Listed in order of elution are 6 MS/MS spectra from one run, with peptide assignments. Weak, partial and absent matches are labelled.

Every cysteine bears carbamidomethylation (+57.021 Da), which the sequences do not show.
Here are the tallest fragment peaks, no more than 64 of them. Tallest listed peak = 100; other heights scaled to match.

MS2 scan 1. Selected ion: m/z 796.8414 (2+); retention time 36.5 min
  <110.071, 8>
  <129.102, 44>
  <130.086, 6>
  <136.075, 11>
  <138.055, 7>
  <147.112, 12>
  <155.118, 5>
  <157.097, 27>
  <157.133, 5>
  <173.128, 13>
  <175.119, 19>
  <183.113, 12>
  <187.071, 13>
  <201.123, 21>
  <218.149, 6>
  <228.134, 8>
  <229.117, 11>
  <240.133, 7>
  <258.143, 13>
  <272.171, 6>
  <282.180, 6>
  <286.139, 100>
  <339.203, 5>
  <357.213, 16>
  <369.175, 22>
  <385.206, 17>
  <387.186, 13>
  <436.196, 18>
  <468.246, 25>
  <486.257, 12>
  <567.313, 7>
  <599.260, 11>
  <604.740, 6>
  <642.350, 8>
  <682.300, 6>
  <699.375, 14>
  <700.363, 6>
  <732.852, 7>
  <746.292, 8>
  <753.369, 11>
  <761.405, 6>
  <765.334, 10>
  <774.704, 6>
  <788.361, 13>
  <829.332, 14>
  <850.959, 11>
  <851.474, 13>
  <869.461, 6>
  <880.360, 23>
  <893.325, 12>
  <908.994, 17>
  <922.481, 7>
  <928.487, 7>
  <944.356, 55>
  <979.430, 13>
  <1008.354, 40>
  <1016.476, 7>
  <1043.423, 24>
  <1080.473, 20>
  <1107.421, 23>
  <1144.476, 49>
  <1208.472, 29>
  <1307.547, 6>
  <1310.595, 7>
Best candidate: VGEVTVDMM[Dioxidation]YGGM[Oxidation]R, probability 50% or VGEVTVDM[Dioxidation]MYGGM[Oxidation]R, probability 40%
The peaks do not settle the modification site.
Species: Nasonia vitripennis
Assignments, taking the likeliest candidate:
  <110.071, 8> ?
  <129.102, 44> a2+
  <130.086, 6> ?
  <136.075, 11> immonium Y
  <138.055, 7> ?
  <147.112, 12> ?
  <155.118, 5> ?
  <157.097, 27> b2+
  <157.133, 5> ?
  <173.128, 13> internal VT-CO
  <175.119, 19> y1+
  <183.113, 12> internal VT-H2O
  <187.071, 13> internal GE
  <201.123, 21> internal VT
  <218.149, 6> ?
  <228.134, 8> ?
  <229.117, 11> internal EV
  <240.133, 7> ?
  <258.143, 13> a3+
  <272.171, 6> ?
  <282.180, 6> ?
  <286.139, 100> b3+
  <339.203, 5> ?
  <357.213, 16> a4+
  <369.175, 22> ?
  <385.206, 17> b4+
  <387.186, 13> internal GEVT
  <436.196, 18> y4+
  <468.246, 25> b5-H2O+
  <486.257, 12> b5+
  <567.313, 7> b6-H2O+
  <599.260, 11> y5+
  <604.740, 6> y10++
  <642.350, 8> ?
  <682.300, 6> ?
  <699.375, 14> ?
  <700.363, 6> ?
  <732.852, 7> ?
  <746.292, 8> ?
  <753.369, 11> ?
  <761.405, 6> ?
  <765.334, 10> ?
  <774.704, 6> ?
  <788.361, 13> ?
  <829.332, 14> y7-CH4SO+
  <850.959, 11> ?
  <851.474, 13> ?
  <869.461, 6> ?
  <880.360, 23> ?
  <893.325, 12> y7+
  <908.994, 17> ?
  <922.481, 7> ?
  <928.487, 7> ?
  <944.356, 55> y8-CH4SO+
  <979.430, 13> ?
  <1008.354, 40> y8+
  <1016.476, 7> ?
  <1043.423, 24> y9-CH4SO+
  <1080.473, 20> ?
  <1107.421, 23> y9+
  <1144.476, 49> y10-CH4SO+
  <1208.472, 29> y10+
  <1307.547, 6> y11+
  <1310.595, 7> ?

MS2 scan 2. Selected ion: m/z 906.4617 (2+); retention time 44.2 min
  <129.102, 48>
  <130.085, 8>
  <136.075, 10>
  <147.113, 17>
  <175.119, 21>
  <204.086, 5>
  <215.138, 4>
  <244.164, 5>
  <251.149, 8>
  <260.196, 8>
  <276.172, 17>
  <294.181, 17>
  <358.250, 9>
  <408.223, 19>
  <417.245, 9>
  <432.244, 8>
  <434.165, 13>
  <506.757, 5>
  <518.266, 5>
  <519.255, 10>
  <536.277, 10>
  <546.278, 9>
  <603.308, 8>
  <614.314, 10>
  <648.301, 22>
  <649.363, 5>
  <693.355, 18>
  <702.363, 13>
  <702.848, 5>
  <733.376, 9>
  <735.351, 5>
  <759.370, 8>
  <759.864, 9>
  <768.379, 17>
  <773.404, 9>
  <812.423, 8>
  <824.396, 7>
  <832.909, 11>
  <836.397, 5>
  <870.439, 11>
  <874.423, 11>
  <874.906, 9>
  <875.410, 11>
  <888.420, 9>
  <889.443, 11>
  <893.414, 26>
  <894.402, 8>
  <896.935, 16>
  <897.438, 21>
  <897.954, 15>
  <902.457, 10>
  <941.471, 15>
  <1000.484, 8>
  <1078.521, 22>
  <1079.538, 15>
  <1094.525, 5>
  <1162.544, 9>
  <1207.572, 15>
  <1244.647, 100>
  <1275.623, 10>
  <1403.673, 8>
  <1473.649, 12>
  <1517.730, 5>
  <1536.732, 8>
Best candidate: FKTNLEHEYIQNFK selected as M+1, probability 99%
Share of listed intensity explained: 46%
Bonds covered: 10 of 13
Species: Nasonia vitripennis
Assignments:
  <129.102, 48> y1-H2O+
  <130.085, 8> y1-NH3+
  <136.075, 10> immonium Y
  <147.113, 17> y1+
  <175.119, 21> ?
  <204.086, 5> ?
  <215.138, 4> ?
  <244.164, 5> ?
  <251.149, 8> ?
  <260.196, 8> ?
  <276.172, 17> b2+
  <294.181, 17> y2+
  <358.250, 9> ?
  <408.223, 19> y3+
  <417.245, 9> ?
  <432.244, 8> ?
  <434.165, 13> ?
  <506.757, 5> ?
  <518.266, 5> y4-H2O+
  <519.255, 10> y4-NH3+
  <536.277, 10> y4+
  <546.278, 9> ?
  <603.308, 8> ?
  <614.314, 10> ?
  <648.301, 22> ?
  <649.363, 5> y5+
  <693.355, 18> b11-H2O++
  <702.363, 13> b11++
  <702.848, 5> ?
  <733.376, 9> b6+
  <735.351, 5> ?
  <759.370, 8> b12++
  <759.864, 9> y12-NH3++
  <768.379, 17> y12++
  <773.404, 9> ?
  <812.423, 8> y6+
  <824.396, 7> b13-NH3++
  <832.909, 11> b13++
  <836.397, 5> ?
  <870.439, 11> b7+
  <874.423, 11> ?
  <874.906, 9> ?
  <875.410, 11> ?
  <888.420, 9> ?
  <889.443, 11> ?
  <893.414, 26> ?
  <894.402, 8> ?
  <896.935, 16> ?
  <897.438, 21> parent-NH3++
  <897.954, 15> ?
  <902.457, 10> ?
  <941.471, 15> y7+
  <1000.484, 8> ?
  <1078.521, 22> y8+
  <1079.538, 15> ?
  <1094.525, 5> ?
  <1162.544, 9> b9+
  <1207.572, 15> y9+
  <1244.647, 100> ?
  <1275.623, 10> b10+
  <1403.673, 8> b11+
  <1473.649, 12> ?
  <1517.730, 5> b12+
  <1536.732, 8> ?

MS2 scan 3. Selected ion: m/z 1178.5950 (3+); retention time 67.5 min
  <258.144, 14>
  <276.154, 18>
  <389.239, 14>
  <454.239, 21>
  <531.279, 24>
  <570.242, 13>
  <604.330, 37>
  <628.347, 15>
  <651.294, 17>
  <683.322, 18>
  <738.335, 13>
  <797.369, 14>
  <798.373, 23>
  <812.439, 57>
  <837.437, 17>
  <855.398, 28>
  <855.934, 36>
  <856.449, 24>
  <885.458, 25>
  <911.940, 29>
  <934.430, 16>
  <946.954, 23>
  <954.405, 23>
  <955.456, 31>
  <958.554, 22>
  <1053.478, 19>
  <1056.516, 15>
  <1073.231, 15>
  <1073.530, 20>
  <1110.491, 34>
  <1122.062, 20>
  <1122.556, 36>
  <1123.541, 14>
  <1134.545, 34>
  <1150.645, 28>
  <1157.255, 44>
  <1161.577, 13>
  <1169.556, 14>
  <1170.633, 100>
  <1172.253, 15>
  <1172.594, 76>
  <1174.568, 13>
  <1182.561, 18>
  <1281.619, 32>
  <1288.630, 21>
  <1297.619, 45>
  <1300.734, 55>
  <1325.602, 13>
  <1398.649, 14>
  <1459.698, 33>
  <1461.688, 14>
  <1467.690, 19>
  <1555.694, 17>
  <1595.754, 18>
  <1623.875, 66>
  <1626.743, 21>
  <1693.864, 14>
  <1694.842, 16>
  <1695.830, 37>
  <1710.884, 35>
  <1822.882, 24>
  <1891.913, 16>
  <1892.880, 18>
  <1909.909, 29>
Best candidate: FNGGGHLNHSIFWQNLSPNGGKPDAALVSQIEK selected as M+1, probability 98%
Share of listed intensity explained: 52%
Bonds covered: 16 of 32
Species: Nasonia vitripennis
Assignments:
  <258.144, 14> y2-H2O+
  <276.154, 18> y2+
  <389.239, 14> y3+
  <454.239, 21> internal PNGGK
  <531.279, 24> ?
  <570.242, 13> b6+
  <604.330, 37> y5+
  <628.347, 15> ?
  <651.294, 17> ?
  <683.322, 18> b7+
  <738.335, 13> ?
  <797.369, 14> b8+
  <798.373, 23> b14++
  <812.439, 57> y16++
  <837.437, 17> ?
  <855.398, 28> b15++
  <855.934, 36> ?
  <856.449, 24> ?
  <885.458, 25> ?
  <911.940, 29> b16++
  <934.430, 16> b9+
  <946.954, 23> b17-NH3++
  <954.405, 23> ?
  <955.456, 31> b17++
  <958.554, 22> y9+
  <1053.478, 19> ?
  <1056.516, 15> ?
  <1073.231, 15> ?
  <1073.530, 20> ?
  <1110.491, 34> ?
  <1122.062, 20> ?
  <1122.556, 36> ?
  <1123.541, 14> ?
  <1134.545, 34> b11+
  <1150.645, 28> ?
  <1157.255, 44> ?
  <1161.577, 13> ?
  <1169.556, 14> ?
  <1170.633, 100> y11+
  <1172.253, 15> parent-H2O+++
  <1172.594, 76> parent-NH3+++
  <1174.568, 13> ?
  <1182.561, 18> ?
  <1281.619, 32> b12+
  <1288.630, 21> ?
  <1297.619, 45> ?
  <1300.734, 55> ?
  <1325.602, 13> ?
  <1398.649, 14> ?
  <1459.698, 33> ?
  <1461.688, 14> ?
  <1467.690, 19> b13+
  <1555.694, 17> ?
  <1595.754, 18> b14+
  <1623.875, 66> y16+
  <1626.743, 21> ?
  <1693.864, 14> ?
  <1694.842, 16> ?
  <1695.830, 37> ?
  <1710.884, 35> y17+
  <1822.882, 24> b16+
  <1891.913, 16> b17-H2O+
  <1892.880, 18> b17-NH3+
  <1909.909, 29> b17+

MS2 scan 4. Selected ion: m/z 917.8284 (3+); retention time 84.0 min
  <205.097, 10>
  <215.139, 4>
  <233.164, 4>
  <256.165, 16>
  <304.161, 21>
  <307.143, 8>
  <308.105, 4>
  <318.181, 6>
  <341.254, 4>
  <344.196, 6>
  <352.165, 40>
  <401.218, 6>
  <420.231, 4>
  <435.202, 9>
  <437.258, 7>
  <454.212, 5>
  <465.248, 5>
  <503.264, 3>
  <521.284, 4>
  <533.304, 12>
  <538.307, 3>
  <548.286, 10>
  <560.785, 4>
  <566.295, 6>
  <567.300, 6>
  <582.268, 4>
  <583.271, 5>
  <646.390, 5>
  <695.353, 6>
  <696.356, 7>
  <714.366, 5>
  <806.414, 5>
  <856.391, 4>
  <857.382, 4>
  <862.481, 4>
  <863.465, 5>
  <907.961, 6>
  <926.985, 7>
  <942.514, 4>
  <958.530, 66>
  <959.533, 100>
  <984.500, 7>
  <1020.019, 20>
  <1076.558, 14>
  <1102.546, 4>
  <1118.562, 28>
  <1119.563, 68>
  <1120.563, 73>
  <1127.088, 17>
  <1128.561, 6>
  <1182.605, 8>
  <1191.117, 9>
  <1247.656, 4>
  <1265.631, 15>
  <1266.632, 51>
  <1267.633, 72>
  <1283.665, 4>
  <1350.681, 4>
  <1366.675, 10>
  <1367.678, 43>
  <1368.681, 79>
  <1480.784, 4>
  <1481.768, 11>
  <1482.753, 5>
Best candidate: IAALQTLADQLIAAEHYAARPIDER selected as M+2, probability 90%
Share of listed intensity explained: 16%
Bonds covered: 9 of 24
Assignments:
  <205.097, 10> ?
  <215.139, 4> ?
  <233.164, 4> ?
  <256.165, 16> b3+
  <304.161, 21> y2+
  <307.143, 8> ?
  <308.105, 4> ?
  <318.181, 6> ?
  <341.254, 4> ?
  <344.196, 6> ?
  <352.165, 40> ?
  <401.218, 6> ?
  <420.231, 4> ?
  <435.202, 9> ?
  <437.258, 7> ?
  <454.212, 5> ?
  <465.248, 5> ?
  <503.264, 3> ?
  <521.284, 4> ?
  <533.304, 12> ?
  <538.307, 3> ?
  <548.286, 10> ?
  <560.785, 4> ?
  <566.295, 6> ?
  <567.300, 6> ?
  <582.268, 4> ?
  <583.271, 5> ?
  <646.390, 5> ?
  <695.353, 6> ?
  <696.356, 7> ?
  <714.366, 5> ?
  <806.414, 5> y14++
  <856.391, 4> ?
  <857.382, 4> ?
  <862.481, 4> ?
  <863.465, 5> ?
  <907.961, 6> ?
  <926.985, 7> y16++
  <942.514, 4> ?
  <958.530, 66> ?
  <959.533, 100> ?
  <984.500, 7> y17++
  <1020.019, 20> y18++
  <1076.558, 14> y19++
  <1102.546, 4> ?
  <1118.562, 28> y20-NH3++
  <1119.563, 68> ?
  <1120.563, 73> ?
  <1127.088, 17> y20++
  <1128.561, 6> ?
  <1182.605, 8> y21-NH3++
  <1191.117, 9> y21++
  <1247.656, 4> y22++
  <1265.631, 15> ?
  <1266.632, 51> ?
  <1267.633, 72> ?
  <1283.665, 4> ?
  <1350.681, 4> ?
  <1366.675, 10> ?
  <1367.678, 43> ?
  <1368.681, 79> ?
  <1480.784, 4> ?
  <1481.768, 11> ?
  <1482.753, 5> ?

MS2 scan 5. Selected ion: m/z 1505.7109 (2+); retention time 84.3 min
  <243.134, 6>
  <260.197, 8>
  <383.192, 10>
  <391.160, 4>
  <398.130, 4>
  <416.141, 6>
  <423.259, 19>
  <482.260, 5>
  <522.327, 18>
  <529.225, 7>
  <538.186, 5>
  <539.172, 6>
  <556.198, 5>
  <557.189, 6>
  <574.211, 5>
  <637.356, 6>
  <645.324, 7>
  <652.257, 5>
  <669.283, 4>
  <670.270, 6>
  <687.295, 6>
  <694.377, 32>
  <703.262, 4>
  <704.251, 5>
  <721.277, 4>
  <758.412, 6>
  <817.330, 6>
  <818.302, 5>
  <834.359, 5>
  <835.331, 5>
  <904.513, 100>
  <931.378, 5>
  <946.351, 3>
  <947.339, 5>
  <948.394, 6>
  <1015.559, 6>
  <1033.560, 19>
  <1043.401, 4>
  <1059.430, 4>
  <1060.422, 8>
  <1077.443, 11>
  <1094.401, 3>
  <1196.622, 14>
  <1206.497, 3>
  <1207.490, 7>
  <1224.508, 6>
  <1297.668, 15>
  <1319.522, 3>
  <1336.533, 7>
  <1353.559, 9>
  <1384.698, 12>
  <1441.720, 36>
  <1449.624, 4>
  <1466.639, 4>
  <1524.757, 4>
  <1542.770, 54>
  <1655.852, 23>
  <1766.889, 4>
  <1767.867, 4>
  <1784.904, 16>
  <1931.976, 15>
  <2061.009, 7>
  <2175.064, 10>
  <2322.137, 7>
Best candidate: IEGNDSAFNEFEITGSTYEPIGDVYLK selected as M+2, probability 99%
Share of listed intensity explained: 86%
Bonds covered: 20 of 26
Species: Nasonia vitripennis
Assignments:
  <243.134, 6> b2+
  <260.197, 8> y2+
  <383.192, 10> internal PIGD
  <391.160, 4> internal FNE
  <398.130, 4> ?
  <416.141, 6> internal EGND
  <423.259, 19> y3+
  <482.260, 5> internal PIGDV
  <522.327, 18> y4+
  <529.225, 7> b5+
  <538.186, 5> ?
  <539.172, 6> ?
  <556.198, 5> ?
  <557.189, 6> ?
  <574.211, 5> ?
  <637.356, 6> y5+
  <645.324, 7> internal PIGDVY
  <652.257, 5> ?
  <669.283, 4> b7-H2O+
  <670.270, 6> b7-NH3+
  <687.295, 6> b7+
  <694.377, 32> y6+
  <703.262, 4> ?
  <704.251, 5> ?
  <721.277, 4> ?
  <758.412, 6> ?
  <817.330, 6> b8-NH3+
  <818.302, 5> ?
  <834.359, 5> b8+
  <835.331, 5> ?
  <904.513, 100> y8+
  <931.378, 5> b9-NH3+
  <946.351, 3> ?
  <947.339, 5> ?
  <948.394, 6> ?
  <1015.559, 6> ?
  <1033.560, 19> y9+
  <1043.401, 4> ?
  <1059.430, 4> b10-H2O+
  <1060.422, 8> b10-NH3+
  <1077.443, 11> b10+
  <1094.401, 3> ?
  <1196.622, 14> y10+
  <1206.497, 3> b11-H2O+
  <1207.490, 7> b11-NH3+
  <1224.508, 6> b11+
  <1297.668, 15> y11+
  <1319.522, 3> ?
  <1336.533, 7> b12-NH3+
  <1353.559, 9> b12+
  <1384.698, 12> y12+
  <1441.720, 36> y13+
  <1449.624, 4> b13-NH3+
  <1466.639, 4> b13+
  <1524.757, 4> y14-H2O+
  <1542.770, 54> y14+
  <1655.852, 23> y15+
  <1766.889, 4> y16-H2O+
  <1767.867, 4> y16-NH3+
  <1784.904, 16> y16+
  <1931.976, 15> y17+
  <2061.009, 7> y18+
  <2175.064, 10> y19+
  <2322.137, 7> y20+

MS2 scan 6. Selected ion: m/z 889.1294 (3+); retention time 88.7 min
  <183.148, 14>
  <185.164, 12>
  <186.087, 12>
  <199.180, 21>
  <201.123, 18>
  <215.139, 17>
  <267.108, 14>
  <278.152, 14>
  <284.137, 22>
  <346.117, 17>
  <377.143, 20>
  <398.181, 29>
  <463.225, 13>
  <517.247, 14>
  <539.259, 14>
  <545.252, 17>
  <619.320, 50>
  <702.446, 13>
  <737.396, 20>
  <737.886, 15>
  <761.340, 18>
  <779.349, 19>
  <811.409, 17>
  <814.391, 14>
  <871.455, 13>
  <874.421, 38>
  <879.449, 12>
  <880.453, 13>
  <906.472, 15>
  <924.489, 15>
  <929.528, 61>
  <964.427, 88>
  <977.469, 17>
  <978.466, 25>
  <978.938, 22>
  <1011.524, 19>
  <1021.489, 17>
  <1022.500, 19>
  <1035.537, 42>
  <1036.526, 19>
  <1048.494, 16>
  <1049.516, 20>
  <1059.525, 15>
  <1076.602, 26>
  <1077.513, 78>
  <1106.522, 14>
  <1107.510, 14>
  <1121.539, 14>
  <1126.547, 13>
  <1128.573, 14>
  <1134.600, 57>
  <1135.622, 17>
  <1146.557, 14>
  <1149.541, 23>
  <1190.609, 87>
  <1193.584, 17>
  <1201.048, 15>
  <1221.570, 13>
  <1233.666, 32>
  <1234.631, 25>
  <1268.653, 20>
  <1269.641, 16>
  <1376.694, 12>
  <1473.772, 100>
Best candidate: HEPVGVCGQIIPWNFPILMAAWK selected as M+2, probability 90%
Share of listed intensity explained: 45%
Bonds covered: 9 of 22
Species: Nasonia vitripennis
Assignments:
  <183.148, 14> ?
  <185.164, 12> ?
  <186.087, 12> ?
  <199.180, 21> ?
  <201.123, 18> ?
  <215.139, 17> ?
  <267.108, 14> b2+
  <278.152, 14> ?
  <284.137, 22> ?
  <346.117, 17> internal CGQ
  <377.143, 20> ?
  <398.181, 29> internal PWN
  <463.225, 13> b4+
  <517.247, 14> ?
  <539.259, 14> b10++
  <545.252, 17> internal PWNF
  <619.320, 50> b6+
  <702.446, 13> ?
  <737.396, 20> y12++
  <737.886, 15> ?
  <761.340, 18> b7-H2O+
  <779.349, 19> b7+
  <811.409, 17> ?
  <814.391, 14> ?
  <871.455, 13> ?
  <874.421, 38> ?
  <879.449, 12> ?
  <880.453, 13> ?
  <906.472, 15> ?
  <924.489, 15> ?
  <929.528, 61> y8+
  <964.427, 88> b9+
  <977.469, 17> ?
  <978.466, 25> ?
  <978.938, 22> ?
  <1011.524, 19> ?
  <1021.489, 17> ?
  <1022.500, 19> ?
  <1035.537, 42> ?
  <1036.526, 19> ?
  <1048.494, 16> ?
  <1049.516, 20> a10+
  <1059.525, 15> ?
  <1076.602, 26> y9+
  <1077.513, 78> b10+
  <1106.522, 14> ?
  <1107.510, 14> ?
  <1121.539, 14> ?
  <1126.547, 13> ?
  <1128.573, 14> ?
  <1134.600, 57> ?
  <1135.622, 17> ?
  <1146.557, 14> ?
  <1149.541, 23> ?
  <1190.609, 87> b11+
  <1193.584, 17> ?
  <1201.048, 15> ?
  <1221.570, 13> ?
  <1233.666, 32> ?
  <1234.631, 25> ?
  <1268.653, 20> ?
  <1269.641, 16> b12-H2O+
  <1376.694, 12> ?
  <1473.772, 100> y12+

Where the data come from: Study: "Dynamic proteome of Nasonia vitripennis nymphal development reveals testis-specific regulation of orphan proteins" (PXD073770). Organism(s): Nasonia vitripennis. The proteins underwent trypsin digestion. Which instrument? Q Exactive HF.